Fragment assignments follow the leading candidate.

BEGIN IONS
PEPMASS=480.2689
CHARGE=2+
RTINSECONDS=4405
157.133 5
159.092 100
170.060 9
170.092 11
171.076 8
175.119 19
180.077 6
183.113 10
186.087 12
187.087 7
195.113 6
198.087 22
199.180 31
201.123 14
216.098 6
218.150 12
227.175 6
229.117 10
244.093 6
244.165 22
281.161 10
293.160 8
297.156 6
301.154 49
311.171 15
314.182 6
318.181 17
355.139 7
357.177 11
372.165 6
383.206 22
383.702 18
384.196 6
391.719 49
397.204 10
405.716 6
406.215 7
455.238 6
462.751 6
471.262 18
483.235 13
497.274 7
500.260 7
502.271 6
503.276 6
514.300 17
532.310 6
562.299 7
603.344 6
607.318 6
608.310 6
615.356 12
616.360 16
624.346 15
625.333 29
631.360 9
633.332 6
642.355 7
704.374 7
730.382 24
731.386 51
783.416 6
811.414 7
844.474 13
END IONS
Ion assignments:
y2: 318.18
y5: 631.36
b2: 216.10
b5: 514.30
b6: 642.36
b2-H2O: 198.09
b3-H2O: 311.17
b5-NH3: 497.27
b6-H2O: 624.35
b6-NH3: 625.33
b7-NH3: 811.41
b7-H2O 2+: 405.72
b7-NH3 2+: 406.22
parent-H2O 2+: 471.26
internal-KGQ: 314.18
internal-GQW: 372.17
internal-KGQW: 500.26
immonium W: 159.09
Rank 1: QSIKGQWL
Reliability: near certain, 99%
Runners-up: none close
Modified residues: none | Molecular formula: C44H70N12O12 | Precursor mass error: -0.4 ppm | Share of listed intensity explained: 34% | Backbone bonds with an ion: 4 of 7 | Protein's organism: Ruegeria pomeroyi | Observed mass: 958.523 Da

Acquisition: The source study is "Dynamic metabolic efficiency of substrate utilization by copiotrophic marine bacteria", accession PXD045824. Species in the dataset: Alteromonas macleodii and Ruegeria pomeroyi DSS-3. Experimental condition: strain: DSS-3; material: cells; medium: glucose + acetate. Digestion enzyme: trypsin. The instrument in this experiment was Orbitrap Fusion.